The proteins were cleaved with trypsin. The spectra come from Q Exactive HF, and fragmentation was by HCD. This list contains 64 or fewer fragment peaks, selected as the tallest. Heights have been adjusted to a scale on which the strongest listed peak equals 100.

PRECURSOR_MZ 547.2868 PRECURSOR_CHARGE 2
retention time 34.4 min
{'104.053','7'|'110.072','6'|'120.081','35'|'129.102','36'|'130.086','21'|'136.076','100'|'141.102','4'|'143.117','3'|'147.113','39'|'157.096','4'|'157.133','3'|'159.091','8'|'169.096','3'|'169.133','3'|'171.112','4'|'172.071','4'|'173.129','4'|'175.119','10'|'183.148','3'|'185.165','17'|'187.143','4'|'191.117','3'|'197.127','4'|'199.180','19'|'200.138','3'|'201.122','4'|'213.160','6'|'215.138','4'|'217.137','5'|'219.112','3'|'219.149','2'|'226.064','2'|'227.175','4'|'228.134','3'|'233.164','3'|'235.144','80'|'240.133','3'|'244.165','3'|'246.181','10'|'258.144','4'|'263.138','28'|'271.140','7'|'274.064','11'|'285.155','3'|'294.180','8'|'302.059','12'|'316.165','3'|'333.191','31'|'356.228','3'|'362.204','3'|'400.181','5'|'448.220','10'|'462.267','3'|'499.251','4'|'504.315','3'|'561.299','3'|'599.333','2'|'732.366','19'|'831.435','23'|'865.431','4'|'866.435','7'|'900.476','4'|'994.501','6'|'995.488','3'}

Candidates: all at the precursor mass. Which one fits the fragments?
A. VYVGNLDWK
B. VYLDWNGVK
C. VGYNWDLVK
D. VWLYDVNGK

VYVGNLDWK, labeled A. Matched ions (b and y): 9 for A, 5 for B, 4 for C and 2 for D.

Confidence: fairly confident
Also possible: VYVGNIDWK, doubtful
Peaks accounted for, taking the likeliest candidate: 129.102: y1-18 | 130.086: y1-17 | 136.076: immonium Y | 147.113: y1 | 157.096: int. VG | 159.091: immonium W | 172.071: int. GN | 200.138: int. NL-28 | 228.134: int. NL | 235.144: a2 | 263.138: b2 | 271.140: int. VGN | 285.155: int. GNL | 316.165: y2-17 | 333.191: y2 | 362.204: b3 | 400.181: int. GNLD | 448.220: y3 | 561.299: y4 | 732.366: y6 | 831.435: y7 | 994.501: y8